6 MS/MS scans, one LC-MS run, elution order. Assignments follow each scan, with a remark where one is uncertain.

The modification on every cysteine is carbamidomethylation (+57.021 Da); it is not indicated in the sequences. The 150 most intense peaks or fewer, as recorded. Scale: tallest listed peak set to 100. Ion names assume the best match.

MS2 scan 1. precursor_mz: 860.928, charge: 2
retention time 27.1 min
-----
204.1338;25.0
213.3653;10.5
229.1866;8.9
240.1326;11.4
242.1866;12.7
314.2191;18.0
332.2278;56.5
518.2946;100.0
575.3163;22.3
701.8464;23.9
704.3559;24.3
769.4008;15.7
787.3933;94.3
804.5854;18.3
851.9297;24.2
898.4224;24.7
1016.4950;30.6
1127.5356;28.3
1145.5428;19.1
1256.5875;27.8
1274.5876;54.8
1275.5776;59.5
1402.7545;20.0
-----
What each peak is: 204.1338 y_2; 242.1866 internal LK; 314.2191 y_3-H2O; 332.2278 y_3; 518.2946 y_5; 575.3163 b_5; 701.8464 y_13^2; 704.3559 b_6; 787.3933 y_8; 851.9297 precursor-NH3^2; 898.4224 y_9-NH3; 1016.4950 y_10; 1127.5356 y_11-H2O; 1145.5428 y_11; 1256.5875 y_12-H2O; 1274.5876 y_12
Proposed peptide: FGLKEETQGPDGEKGK as its M+1 isotope
Match confidence: 99%
Lower-ranked matches: -
Chemical formula: C74H118N20O27

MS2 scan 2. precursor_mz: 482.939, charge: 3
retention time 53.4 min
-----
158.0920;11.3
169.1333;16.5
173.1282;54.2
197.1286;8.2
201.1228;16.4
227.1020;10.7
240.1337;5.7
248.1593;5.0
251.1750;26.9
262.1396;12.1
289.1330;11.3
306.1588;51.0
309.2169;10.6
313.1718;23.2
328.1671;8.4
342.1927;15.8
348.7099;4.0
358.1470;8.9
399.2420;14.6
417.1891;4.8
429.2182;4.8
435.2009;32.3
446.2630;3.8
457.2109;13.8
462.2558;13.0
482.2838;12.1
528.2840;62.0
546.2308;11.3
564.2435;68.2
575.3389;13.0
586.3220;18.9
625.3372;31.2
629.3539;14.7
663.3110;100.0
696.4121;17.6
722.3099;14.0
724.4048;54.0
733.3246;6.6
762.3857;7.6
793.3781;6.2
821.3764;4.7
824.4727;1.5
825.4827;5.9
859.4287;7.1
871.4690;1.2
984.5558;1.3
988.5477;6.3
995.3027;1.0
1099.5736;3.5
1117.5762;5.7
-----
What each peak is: 173.1282 a_2; 201.1228 b_2; 262.1396 y_2; 462.2558 y_4; 575.3389 y_5; 825.4827 y_7; 871.4690 b_7; 984.5558 b_8; 988.5477 y_8; 1099.5736 y_9-H2O; 1117.5762 y_9
Proposed peptide: TVKEYIHLSLDK as its M+1 isotope
Match confidence: 95%
Lower-ranked matches: -
Chemical formula: C66H108N16O20

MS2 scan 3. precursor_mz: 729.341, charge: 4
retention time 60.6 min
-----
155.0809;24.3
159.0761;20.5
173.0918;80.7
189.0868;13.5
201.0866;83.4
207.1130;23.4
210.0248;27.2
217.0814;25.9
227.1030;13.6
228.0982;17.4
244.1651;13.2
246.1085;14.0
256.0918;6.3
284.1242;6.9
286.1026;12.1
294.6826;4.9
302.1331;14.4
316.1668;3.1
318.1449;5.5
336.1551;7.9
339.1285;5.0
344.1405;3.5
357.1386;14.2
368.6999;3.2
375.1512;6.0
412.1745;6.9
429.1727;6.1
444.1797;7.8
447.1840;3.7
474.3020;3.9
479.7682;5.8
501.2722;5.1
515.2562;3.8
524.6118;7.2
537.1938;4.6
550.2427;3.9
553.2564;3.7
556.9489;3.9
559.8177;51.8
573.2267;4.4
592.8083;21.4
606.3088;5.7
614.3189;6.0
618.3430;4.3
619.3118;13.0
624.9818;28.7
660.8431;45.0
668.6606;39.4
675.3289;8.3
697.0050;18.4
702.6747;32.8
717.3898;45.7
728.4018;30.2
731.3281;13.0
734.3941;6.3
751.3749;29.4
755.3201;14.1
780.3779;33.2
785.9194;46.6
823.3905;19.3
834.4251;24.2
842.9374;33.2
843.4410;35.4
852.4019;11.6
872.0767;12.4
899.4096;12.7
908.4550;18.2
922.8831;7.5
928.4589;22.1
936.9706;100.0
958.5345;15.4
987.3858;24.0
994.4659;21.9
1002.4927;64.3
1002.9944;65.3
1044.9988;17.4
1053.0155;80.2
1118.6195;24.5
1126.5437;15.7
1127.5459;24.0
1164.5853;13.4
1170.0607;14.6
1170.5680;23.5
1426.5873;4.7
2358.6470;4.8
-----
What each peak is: 159.0761 internal TG; 173.0918 a_2; 189.0868 internal SE-CO; 201.0866 b_2; 217.0814 internal SE; 228.0982 internal TGS-H2O; 246.1085 internal TGS; 284.1242 b_3-H2O; 294.6826 y_5^2; 302.1331 b_3; 318.1449 internal SFT-H2O; 336.1551 internal SFT; 375.1512 internal ETGS; 559.8177 y_10^2; 624.9818 y_17^3; 660.8431 y_12^2; 668.6606 y_18^3; 717.3898 y_6; 751.3749 y_20^3; 780.3779 y_21^3; 785.9194 y_14^2; 823.3905 y_22^3; 834.4251 y_15-NH3^2; 842.9374 y_15^2; 843.4410 y_15^2 M+1; 852.4019 y_23^3; 908.4550 y_16^2; 928.4589 y_17-NH3^2; 936.9706 y_17^2; 1002.4927 y_18^2; 1002.9944 y_18^2 M+1; 1053.0155 y_19^2; 1118.6195 y_10; 1126.5437 y_20^2; 1170.0607 y_21^2; 1170.5680 y_21^2 M+1
Proposed peptide: AETGSESFTMGMNHLSDKTTAEVTGRR as its M+1 isotope
Match confidence: 99%
Lower-ranked matches: -
Chemical formula: C118H193N37O45S2

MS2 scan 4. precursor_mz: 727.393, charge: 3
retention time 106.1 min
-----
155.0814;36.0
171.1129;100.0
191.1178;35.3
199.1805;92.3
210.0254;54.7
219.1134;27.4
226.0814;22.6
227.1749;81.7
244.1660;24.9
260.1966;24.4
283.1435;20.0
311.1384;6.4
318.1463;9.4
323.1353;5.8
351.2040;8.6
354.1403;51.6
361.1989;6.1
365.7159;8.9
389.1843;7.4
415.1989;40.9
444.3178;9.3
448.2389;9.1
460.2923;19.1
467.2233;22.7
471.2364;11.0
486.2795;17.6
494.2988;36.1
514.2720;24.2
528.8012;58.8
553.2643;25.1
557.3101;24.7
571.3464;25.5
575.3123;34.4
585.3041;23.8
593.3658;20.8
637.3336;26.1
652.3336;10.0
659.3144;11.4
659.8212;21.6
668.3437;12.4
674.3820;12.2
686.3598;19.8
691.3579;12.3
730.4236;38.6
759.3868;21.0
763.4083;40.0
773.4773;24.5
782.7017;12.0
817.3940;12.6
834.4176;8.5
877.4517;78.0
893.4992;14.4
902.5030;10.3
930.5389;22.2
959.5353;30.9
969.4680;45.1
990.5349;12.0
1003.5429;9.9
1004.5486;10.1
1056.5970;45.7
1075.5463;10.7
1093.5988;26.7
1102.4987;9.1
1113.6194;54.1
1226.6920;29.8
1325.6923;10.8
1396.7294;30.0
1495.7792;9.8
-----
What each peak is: 171.1129 b_2; 260.1966 y_2; 365.7159 y_6^2; 494.2988 y_4; 593.3658 y_5; 637.3336 y_17^3; 730.4236 y_6; 930.5389 y_8; 1093.5988 y_9; 1325.6923 y_11; 1396.7294 y_12
Proposed peptide: AVVPGLM(+15.99)VATMYTVHVYALK as its M+1 isotope
Match confidence: 65%
Lower-ranked matches: AVVP(+15.99)GLMVATMYTVHVYALK as its M+1 isotope 30%

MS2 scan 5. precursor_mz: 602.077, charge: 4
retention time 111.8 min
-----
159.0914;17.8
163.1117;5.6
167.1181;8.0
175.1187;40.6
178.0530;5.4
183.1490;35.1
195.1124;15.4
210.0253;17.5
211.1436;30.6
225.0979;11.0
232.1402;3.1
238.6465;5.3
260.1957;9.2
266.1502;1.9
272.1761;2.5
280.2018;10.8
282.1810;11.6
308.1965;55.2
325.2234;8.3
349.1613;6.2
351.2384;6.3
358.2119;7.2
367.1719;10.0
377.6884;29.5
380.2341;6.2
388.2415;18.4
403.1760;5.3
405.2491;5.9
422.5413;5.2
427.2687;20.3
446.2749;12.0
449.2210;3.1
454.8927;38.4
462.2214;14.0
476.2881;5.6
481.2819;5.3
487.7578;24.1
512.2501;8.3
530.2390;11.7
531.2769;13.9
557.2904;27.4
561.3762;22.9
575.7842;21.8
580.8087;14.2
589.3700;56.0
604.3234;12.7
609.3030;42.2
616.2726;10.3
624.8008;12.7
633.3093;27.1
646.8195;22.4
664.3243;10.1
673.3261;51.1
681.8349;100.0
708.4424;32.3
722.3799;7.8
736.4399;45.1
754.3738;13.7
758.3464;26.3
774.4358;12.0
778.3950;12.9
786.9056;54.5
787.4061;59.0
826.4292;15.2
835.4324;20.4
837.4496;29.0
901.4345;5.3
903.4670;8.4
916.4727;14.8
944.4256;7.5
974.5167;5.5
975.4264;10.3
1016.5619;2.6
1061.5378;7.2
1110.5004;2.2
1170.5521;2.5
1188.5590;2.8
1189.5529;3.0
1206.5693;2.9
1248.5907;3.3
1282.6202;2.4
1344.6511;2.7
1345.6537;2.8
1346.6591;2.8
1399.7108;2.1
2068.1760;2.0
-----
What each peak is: 159.0914 immonium W; 167.1181 internal PP-CO; 175.1187 y_1; 183.1490 a_2; 195.1124 internal PP; 211.1436 b_2; 266.1502 internal APP; 282.1810 b_3; 308.1965 internal PPL; 358.2119 internal PLF; 377.6884 y_6^2; 388.2415 y_3; 405.2491 internal PPLP; 422.5413 y_10^3; 454.8927 y_11^3; 476.2881 b_5; 512.2501 internal PLWD; 557.2904 y_14^3; 561.3762 a_6; 575.7842 y_9-H2O^2; 589.3700 b_6; 609.3030 internal PPLWD; 624.8008 y_10-NH3^2; 633.3093 y_10^2; 673.3261 y_11-NH3^2; 681.8349 y_11^2; 708.4424 a_7; 736.4399 b_7; 754.3738 y_6; 778.3950 y_13-NH3^2; 786.9056 y_13^2; 787.4061 y_13^2 M+1; 826.4292 y_14-H2O^2; 835.4324 y_14^2; 1248.5907 y_10-NH3; 1344.6511 y_11-H2O; 1345.6537 y_11-H2O M+1; 1346.6591 y_11-H2O M+2
Proposed peptide: PLAPPLFPPLPPLWDHNDGRR
Match confidence: 99%
Lower-ranked matches: -
Chemical formula: C114H169N31O27

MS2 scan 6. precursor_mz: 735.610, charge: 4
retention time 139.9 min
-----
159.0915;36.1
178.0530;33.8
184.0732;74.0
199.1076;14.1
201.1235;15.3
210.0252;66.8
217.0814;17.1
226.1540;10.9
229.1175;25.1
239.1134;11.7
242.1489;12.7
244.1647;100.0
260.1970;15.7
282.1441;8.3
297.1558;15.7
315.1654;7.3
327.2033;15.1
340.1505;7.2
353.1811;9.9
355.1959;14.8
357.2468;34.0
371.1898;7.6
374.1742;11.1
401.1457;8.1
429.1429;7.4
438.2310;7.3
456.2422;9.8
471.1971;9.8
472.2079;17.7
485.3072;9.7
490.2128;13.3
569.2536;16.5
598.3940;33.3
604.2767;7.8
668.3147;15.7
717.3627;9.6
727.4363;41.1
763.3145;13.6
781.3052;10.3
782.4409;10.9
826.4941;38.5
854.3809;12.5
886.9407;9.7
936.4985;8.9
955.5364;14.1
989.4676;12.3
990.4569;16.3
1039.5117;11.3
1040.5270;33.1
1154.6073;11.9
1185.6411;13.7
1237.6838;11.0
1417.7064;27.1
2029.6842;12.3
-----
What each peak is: 159.0915 immonium W; 199.1076 internal PT; 201.1235 internal VT; 217.0814 b_2; 226.1540 y_2-H2O; 229.1175 internal EV; 242.1489 internal LQ; 244.1647 y_2; 353.1811 internal ELQ-H2O; 355.1959 internal PTGV; 357.2468 y_3; 371.1898 internal ELQ; 456.2422 internal PTGVT; 485.3072 y_4; 598.3940 y_5; 727.4363 y_6; 763.3145 b_6-H2O; 781.3052 b_6; 826.4941 y_7; 955.5364 y_8; 989.4676 b_8-H2O; 990.4569 b_8-NH3; 1185.6411 y_10; 1417.7064 y_12
Proposed peptide: TDTYNWLLCPTGVTMTEEVELQLPK as its M+1 isotope
Match confidence: 90%
Lower-ranked matches: -
Chemical formula: C130H204N30O43S2

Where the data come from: organism=Salmo salar. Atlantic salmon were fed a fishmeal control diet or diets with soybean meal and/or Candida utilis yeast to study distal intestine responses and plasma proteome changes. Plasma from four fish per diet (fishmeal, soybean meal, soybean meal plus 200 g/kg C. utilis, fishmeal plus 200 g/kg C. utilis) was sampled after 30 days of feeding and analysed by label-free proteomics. Sample conditions: material: blood plasma. Peptides were generated by digestion with trypsin. The measurements were made on Q Exactive.